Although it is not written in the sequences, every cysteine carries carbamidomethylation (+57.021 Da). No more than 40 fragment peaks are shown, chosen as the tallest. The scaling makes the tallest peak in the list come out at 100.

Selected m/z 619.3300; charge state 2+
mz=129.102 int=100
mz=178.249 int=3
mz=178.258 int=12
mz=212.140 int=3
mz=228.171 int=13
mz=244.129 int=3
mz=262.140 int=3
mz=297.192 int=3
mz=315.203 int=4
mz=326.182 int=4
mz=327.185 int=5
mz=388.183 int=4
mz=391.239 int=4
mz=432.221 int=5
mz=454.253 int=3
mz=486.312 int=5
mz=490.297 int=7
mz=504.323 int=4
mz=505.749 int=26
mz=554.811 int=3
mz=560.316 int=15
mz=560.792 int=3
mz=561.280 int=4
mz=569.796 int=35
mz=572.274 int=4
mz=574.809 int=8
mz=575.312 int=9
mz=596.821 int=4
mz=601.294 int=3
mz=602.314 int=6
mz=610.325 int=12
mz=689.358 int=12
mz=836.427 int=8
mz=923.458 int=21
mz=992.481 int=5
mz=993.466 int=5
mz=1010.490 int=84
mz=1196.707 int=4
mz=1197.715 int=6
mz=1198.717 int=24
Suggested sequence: VKSSFEKRQE
Conf.: 99%
Molecular formula: C53H88N16O18 | Explained intensity: 53% | Cleavages seen: 7 of 9 | Source protein: U3 small nucleolar ribonucleoprotein protein MPP10 (MPHOSPH10, O00566) | Location: 356-365 | Organism: Homo sapiens | Measured neutral mass: 1236.645 Da
Marked peaks: {"228.17": "b2", "297.19": "b3-H2O", "315.20": "b3", "432.22": "y3", "505.75": "y8++", "560.32": "y4", "560.79": "y9-H2O++", "561.28": "y9-NH3++", "569.80": "y9++", "610.33": "parent-H2O++", "689.36": "y5", "836.43": "y6", "923.46": "y7", "992.48": "y8-H2O", "993.47": "y8-NH3", "1010.49": "y8"}

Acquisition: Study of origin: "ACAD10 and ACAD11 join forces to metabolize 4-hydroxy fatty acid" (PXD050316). The sample comes from Homo sapiens. Sample details: material: cell lysate affinity pull-down; extract: anti-HA pull-down. Cleavage enzyme: Glu-C. Instrument: Orbitrap Fusion Lumos, HCD.